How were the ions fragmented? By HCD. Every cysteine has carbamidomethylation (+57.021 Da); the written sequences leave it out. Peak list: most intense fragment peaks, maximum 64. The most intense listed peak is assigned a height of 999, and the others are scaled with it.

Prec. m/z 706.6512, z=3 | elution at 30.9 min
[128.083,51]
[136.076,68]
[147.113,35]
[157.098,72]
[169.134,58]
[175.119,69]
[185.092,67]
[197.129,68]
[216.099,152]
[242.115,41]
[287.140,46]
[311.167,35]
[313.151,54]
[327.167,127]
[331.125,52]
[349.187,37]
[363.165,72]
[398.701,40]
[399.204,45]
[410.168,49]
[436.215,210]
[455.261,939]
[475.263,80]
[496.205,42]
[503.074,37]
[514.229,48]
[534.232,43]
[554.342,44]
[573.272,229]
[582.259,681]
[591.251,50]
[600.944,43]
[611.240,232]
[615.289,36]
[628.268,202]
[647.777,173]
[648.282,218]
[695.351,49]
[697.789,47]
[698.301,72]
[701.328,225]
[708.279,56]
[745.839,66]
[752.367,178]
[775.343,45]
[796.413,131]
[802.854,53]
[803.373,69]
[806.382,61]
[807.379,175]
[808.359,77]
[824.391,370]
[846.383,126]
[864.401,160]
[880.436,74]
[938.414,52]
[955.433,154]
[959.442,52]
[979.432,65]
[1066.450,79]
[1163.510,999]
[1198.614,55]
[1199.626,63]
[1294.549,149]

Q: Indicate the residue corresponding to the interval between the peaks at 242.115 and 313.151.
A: The interval measures 71.036 and matches alanine (A), residue mass 71.037.

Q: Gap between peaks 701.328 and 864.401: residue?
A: The peaks are 163.073 apart, matching tyrosine (Y) with residue mass 163.063.

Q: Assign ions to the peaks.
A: {"136.076": "imm Y", "157.098": "a2", "169.134": "internal PV-CO", "175.119": "y1", "185.092": "b2", "197.129": "internal PV", "216.099": "internal SGA", "242.115": "b3", "287.140": "y5(2+)", "313.151": "b4", "349.187": "y3", "410.168": "b5-NH3", "436.215": "y4", "514.229": "b6", "573.272": "y5", "582.259": "y10(2+)", "611.240": "b8-NH3", "628.268": "b8", "647.777": "y11(2+)", "648.282": "y11(2+) iso1", "701.328": "y6", "745.839": "y13(2+)", "802.854": "y15(2+)", "806.382": "b10-H2O", "824.391": "b10", "846.383": "y16(2+)", "864.401": "y7", "938.414": "b11-NH3", "955.433": "b11", "979.432": "y8", "1066.450": "y9", "1163.510": "y10", "1294.549": "y11"}

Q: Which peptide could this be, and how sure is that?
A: PSGANSGGPVMPSDYQHSSSR
Probability correct: 99%
Alternatives: nothing close

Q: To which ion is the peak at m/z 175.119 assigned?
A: mz=175.119; ion=y1; description=the last residue (R), charge 1+

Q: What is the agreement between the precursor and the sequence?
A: A theoretical m/z of 706.6484 puts the error at +4.0 ppm.

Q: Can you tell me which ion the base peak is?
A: Identity of m/z 1163.510: y10 - the last 10 residues (PSDYQHSSSR), charge 1+.

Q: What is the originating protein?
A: Cyclin-dependent kinase 19 (CDK19, Q9BWU1), residues 444 to 464.